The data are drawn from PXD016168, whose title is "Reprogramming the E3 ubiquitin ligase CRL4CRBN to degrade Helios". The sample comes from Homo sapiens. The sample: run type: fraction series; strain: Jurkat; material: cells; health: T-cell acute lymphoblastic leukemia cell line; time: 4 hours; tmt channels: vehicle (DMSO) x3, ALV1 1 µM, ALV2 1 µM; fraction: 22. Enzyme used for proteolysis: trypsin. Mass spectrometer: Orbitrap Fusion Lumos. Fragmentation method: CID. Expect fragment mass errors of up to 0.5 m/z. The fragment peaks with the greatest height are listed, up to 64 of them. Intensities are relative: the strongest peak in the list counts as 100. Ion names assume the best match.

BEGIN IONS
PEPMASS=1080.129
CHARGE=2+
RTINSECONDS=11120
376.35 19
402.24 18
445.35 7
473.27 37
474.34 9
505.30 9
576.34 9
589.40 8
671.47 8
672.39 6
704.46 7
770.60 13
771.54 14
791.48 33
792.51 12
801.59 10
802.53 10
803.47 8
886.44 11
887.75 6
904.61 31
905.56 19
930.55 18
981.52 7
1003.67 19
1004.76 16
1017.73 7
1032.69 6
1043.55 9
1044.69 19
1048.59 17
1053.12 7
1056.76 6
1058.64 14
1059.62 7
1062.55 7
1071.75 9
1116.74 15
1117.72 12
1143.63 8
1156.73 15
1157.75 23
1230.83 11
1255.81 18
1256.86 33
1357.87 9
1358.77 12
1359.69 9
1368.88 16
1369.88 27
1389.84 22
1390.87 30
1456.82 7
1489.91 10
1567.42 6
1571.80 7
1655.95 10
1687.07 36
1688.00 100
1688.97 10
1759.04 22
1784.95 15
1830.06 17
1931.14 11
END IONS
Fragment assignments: {"376.35": "y1 +K(tmt)", "505.30": "y2 +E", "576.34": "y3 +A", "704.46": "y4 +Q", "791.48": "y5 +S", "904.61": "y6 +L", "1003.67": "y7 +V", "1116.74": "y8 +L", "1389.84": "y10 +C(cam)L", "1687.07": "y13 +PTV", "402.24": "b2 +(tmt)-TA", "473.27": "b3 +A", "671.47": "b5 +PT", "770.60": "b6 +V", "930.55": "b7 +C(cam)", "1043.55": "b8 +L", "1156.73": "b9 +L", "1255.81": "b10 +V", "1368.88": "b11 +L", "445.35": "a3", "474.34": "b3 13C", "792.51": "y5 13C", "905.56": "y6 13C", "1004.76": "y7 13C", "1117.72": "y8 13C"}
Match: (tmt)-TAAPTVC(cam)LLVLSQAEK(tmt) - very strong, 99%
PTMs: a TMT 6/10/11-plex tag on the N-terminus, carbamidomethylation on C7 and a TMT 6/10/11-plex tag on K16 | Source protein: Fanconi anemia group I protein (FANCI, Q9NVI1) | Position in protein: 1079-1094 | Taxon: Homo sapiens | Precursor neutral mass: 2158.243 Da | Residues whose order the peaks leave open: T1-A2, P4-T5